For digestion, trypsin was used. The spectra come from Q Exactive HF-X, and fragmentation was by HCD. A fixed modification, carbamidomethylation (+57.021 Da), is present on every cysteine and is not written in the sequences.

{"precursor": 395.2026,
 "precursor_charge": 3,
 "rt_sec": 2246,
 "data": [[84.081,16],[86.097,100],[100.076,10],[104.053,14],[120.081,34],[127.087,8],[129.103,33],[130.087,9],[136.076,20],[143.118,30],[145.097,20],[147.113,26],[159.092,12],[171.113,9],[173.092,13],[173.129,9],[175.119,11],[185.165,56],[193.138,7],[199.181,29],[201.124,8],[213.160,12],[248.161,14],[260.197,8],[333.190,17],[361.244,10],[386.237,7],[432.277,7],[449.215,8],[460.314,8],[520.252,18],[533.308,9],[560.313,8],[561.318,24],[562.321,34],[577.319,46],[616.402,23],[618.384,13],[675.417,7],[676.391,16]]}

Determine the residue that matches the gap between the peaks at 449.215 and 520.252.
Measured gap 71.037 versus residue mass 71.037: a match to alanine (A).

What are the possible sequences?
1) YREAMTVWK [0.99]

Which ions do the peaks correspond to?
imm K-17 (84.08), imm M (104.05), y1-18 (129.10), y1-17 (130.09), imm Y (136.08), y1 (147.11), imm W (159.09), y2 (333.19), b3 (449.22), b4 (520.25), y4 (533.31)

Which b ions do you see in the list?
b3 and b4.

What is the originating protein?
High mobility group protein (HMG, D8LKV0), residues 200 to 208.